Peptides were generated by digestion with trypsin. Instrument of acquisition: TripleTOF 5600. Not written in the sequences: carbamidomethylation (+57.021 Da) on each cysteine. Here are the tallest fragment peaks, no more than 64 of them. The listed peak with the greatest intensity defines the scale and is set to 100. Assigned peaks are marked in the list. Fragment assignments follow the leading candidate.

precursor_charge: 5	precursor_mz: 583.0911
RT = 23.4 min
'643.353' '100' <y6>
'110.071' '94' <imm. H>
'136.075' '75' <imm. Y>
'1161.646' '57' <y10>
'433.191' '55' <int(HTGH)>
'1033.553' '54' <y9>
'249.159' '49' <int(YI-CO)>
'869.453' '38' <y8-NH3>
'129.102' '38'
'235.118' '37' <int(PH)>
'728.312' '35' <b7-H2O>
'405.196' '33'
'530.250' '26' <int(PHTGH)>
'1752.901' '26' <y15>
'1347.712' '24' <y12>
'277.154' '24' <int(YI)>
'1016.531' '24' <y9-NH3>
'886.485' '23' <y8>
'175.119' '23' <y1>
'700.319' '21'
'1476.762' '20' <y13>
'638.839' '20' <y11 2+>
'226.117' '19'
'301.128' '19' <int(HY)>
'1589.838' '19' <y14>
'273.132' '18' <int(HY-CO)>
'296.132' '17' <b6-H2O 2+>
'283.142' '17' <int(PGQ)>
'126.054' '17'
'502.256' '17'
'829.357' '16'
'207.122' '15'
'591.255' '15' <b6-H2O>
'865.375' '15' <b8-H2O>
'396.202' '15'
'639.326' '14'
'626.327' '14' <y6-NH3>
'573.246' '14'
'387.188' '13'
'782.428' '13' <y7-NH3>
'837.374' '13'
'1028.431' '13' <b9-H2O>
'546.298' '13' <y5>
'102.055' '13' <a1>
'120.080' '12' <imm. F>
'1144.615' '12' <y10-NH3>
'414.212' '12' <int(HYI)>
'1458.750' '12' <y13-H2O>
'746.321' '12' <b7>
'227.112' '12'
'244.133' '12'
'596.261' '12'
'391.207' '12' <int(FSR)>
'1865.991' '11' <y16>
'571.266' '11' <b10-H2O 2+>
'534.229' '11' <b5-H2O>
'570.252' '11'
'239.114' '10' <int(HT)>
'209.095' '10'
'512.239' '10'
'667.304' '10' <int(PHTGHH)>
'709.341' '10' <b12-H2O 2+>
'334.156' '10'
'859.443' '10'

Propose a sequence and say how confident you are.
1. ESPHTGHHYIYLEADKFSRPGQSVR - 0.99

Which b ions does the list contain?
b7.

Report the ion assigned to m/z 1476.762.
m/z 1476.762 is y13: the last 13 residues (EADKFSRPGQSVR), charge 1+.